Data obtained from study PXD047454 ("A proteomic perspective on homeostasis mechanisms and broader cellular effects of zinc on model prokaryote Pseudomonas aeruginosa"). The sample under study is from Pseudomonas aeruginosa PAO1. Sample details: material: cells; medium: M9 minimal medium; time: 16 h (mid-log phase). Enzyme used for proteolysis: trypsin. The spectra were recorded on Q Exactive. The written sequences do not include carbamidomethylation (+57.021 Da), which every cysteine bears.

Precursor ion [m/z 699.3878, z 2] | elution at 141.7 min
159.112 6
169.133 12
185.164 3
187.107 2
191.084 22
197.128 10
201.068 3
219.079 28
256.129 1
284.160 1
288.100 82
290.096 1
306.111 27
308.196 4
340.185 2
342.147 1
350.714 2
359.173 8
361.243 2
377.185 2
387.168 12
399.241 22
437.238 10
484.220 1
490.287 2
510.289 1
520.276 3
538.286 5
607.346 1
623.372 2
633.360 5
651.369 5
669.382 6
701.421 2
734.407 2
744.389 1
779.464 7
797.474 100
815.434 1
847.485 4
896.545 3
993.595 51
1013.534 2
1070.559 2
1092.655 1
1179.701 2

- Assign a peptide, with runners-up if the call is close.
    SMSVPVPPLETLK 0.99

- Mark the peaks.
  159.112 internal-SV-CO; 169.133 internal-VP-CO; 187.107 internal-SV; 191.084 a2; 197.128 internal-VP; 201.068 b2-H2O; 219.079 b2; 284.160 internal-SVP; 288.100 b3-H2O; 306.111 b3; 308.196 internal-PPL; 340.185 internal-PLE; 350.714 y6 2+; 361.243 y3; 387.168 b4-H2O; 399.241 y7 2+; 437.238 internal-PPLE; 484.220 b5-H2O; 490.287 y4; 538.286 internal-PPLET; 633.360 internal-PVPPLE; 651.369 internal-PPLETL; 779.464 y7-H2O; 797.474 y7; 896.545 y8; 993.595 y9; 1092.655 y10; 1179.701 y11

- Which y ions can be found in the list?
  y3, y4, y6, y7, y8, y9, y10 and y11.

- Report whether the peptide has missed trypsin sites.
  It has none.

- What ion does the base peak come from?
  At m/z 797.474: y7, corresponding to the last 7 residues (PPLETLK), charge 1+.

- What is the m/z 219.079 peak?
  Peak at m/z 219.079, assigned b2: the first 2 residues (SM), charge 1+.